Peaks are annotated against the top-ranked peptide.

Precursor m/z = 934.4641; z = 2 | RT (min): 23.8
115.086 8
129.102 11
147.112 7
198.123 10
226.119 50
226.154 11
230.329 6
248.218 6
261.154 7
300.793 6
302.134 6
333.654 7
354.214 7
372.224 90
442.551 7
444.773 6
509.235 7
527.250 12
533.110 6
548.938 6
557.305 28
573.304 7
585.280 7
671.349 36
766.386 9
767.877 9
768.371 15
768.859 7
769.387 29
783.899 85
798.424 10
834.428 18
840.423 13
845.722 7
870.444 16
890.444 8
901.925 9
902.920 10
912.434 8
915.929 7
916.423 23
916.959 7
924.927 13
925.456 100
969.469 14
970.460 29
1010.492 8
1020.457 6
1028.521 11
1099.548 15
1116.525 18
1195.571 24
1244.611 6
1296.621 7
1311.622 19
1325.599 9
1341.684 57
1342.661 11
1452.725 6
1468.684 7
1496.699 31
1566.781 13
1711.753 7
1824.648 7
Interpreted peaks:
147.112 → y1 +K
372.224 → y3 +PQ
557.305 → y5 +GQ
769.387 → y7 +PD
840.423 → y8 +A
969.469 → y9 +E
1116.525 → y10 +F
1244.611 → y11 +K
1341.684 → y12 +P
671.349 → y12^2+
1566.781 → y14 +PQ
783.899 → y14^2+
834.428 → y15^2+ +T
302.134 → b3 +EAT
527.250 → b5 +PQ
1028.521 → b9
1099.548 → b10 +A
1311.622 → b12 +PD
1496.699 → b14 +GQ
129.102 → y1-H2O
354.214 → y3-H2O
1452.725 → y13-NH3
509.235 → b5-H2O
1010.492 → b9-H2O
925.456 → prec-H2O^2+
198.123 → internal PQ-CO
226.119 → internal PQ
226.154 → internal PK
573.304 → internal PKFEA
Proposed peptides: {"EATPQPKFEAPDGQPQK": "99%"}
Modified residues: none
Molecular formula: C82H126N22O28
Explained intensity: 68%
Measured neutral mass: 1866.914 Da
Order not shown by the fragments: E1-A2, P4-Q5, P11-D12, G13-Q14, P15-Q16

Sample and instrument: Sample conditions: run type: standard. MS2 fragmentation method: HCD. Material: synthetic peptides.